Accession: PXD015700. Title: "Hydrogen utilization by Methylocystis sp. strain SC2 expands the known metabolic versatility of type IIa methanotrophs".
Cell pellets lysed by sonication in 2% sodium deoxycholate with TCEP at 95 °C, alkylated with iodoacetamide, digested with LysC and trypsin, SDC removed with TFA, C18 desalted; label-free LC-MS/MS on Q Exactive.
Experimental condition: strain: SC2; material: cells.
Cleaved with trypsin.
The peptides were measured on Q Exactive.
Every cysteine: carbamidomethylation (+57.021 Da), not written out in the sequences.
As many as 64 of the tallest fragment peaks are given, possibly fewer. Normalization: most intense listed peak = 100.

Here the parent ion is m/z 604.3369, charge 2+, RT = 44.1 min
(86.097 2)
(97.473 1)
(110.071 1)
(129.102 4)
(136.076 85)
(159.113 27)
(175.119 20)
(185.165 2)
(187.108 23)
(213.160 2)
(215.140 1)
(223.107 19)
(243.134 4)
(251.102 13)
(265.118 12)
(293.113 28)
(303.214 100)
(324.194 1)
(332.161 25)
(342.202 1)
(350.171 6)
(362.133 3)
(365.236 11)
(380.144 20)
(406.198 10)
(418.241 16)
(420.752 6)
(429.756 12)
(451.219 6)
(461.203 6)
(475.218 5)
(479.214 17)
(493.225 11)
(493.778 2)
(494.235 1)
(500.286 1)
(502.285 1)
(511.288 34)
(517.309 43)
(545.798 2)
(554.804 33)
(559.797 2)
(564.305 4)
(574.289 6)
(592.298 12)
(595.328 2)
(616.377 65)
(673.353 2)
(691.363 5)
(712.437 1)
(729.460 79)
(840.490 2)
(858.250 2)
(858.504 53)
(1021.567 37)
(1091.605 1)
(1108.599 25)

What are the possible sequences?
1. VSYELVVDKR, almost certain

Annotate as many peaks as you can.
86.097 (immonium L/I), 136.076 (immonium Y), 159.113 (a2), 175.119 (y1), 185.165 (internal LV-CO), 187.108 (b2), 213.160 (internal LV), 215.140 (internal EL-CO), 223.107 (internal SY-CO), 243.134 (internal EL), 251.102 (internal SY), 265.118 (internal YE-CO), 293.113 (internal YE), 303.214 (y2), 324.194 (internal ELV-H2O), 332.161 (b3-H2O), 342.202 (internal ELV), 350.171 (b3), 362.133 (internal SYE-H2O), 365.236 (y6++), 380.144 (internal SYE), 406.198 (internal YEL), 418.241 (y3), 420.752 (y7-H2O++), 429.756 (y7++), 451.219 (a4), 461.203 (b4-H2O), 479.214 (b4), 493.225 (internal SYEL), 500.286 (y4-NH3), 502.285 (y8-H2O++), 511.288 (y8++), 517.309 (y4), 545.798 (y9-H2O++), 554.804 (y9++), 564.305 (a5), 574.289 (b5-H2O), 592.298 (b5), 595.328 (precursor-H2O++), 616.377 (y5), 673.353 (b6-H2O), 691.363 (b6), 712.437 (y6-NH3), 729.460 (y6), 840.490 (y7-H2O), 858.504 (y7), 1021.567 (y8), 1108.599 (y9)

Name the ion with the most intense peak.
That peak, m/z 303.214, is y2: the last 2 residues (KR), charge 1+.

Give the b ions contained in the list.
b2, b3, b4, b5 and b6.

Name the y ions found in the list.
y1, y2, y3, y4, y5, y6, y7, y8 and y9.

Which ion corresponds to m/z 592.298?
Peak at m/z 592.298, assigned b5: the first 5 residues (VSYEL), charge 1+.